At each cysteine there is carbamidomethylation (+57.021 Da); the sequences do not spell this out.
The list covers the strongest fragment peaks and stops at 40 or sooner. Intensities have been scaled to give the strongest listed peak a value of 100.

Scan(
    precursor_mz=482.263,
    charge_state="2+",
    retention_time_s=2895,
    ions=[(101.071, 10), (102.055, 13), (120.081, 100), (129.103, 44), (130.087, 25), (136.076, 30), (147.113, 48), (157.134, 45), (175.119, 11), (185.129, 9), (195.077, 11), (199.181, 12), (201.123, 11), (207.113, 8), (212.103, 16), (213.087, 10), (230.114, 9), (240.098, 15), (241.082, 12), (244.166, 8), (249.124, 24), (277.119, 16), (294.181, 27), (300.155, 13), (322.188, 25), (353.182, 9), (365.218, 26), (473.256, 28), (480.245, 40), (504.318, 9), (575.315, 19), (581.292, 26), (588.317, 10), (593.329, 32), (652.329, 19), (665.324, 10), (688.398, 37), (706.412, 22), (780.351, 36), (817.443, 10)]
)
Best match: QELLDAFK
Posterior probability: 99%
PTMs: none; Bonds covered: 6 of 7
Peak annotations:
  120.08 imm(F)
  147.11 y1
  129.10 y1-H2O
  480.25 y4
  688.40 y6-H2O
  593.33 y5
  473.26 parent-H2O²⁺
  294.18 y2
  581.29 b5-H2O
  365.22 y3
  130.09 y1-NH3
  706.41 y6
  652.33 b6-H2O
  575.32 y5-H2O
  240.10 b2-H2O
  102.06 imm(E)
  300.16 internal-LDA
  241.08 b2-NH3
  817.44 y7-H2O
  101.07 a1
  353.18 b3-H2O
  230.11 a2

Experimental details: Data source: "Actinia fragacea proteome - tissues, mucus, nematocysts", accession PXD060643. The sample is from Actinia fragacea. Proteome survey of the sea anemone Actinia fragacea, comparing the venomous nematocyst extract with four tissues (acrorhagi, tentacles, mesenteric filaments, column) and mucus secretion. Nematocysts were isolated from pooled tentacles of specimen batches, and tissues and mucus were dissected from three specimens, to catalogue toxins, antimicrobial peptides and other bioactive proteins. Cleavage enzyme: trypsin. The spectra come from Q Exactive HF, and fragmentation was by HCD.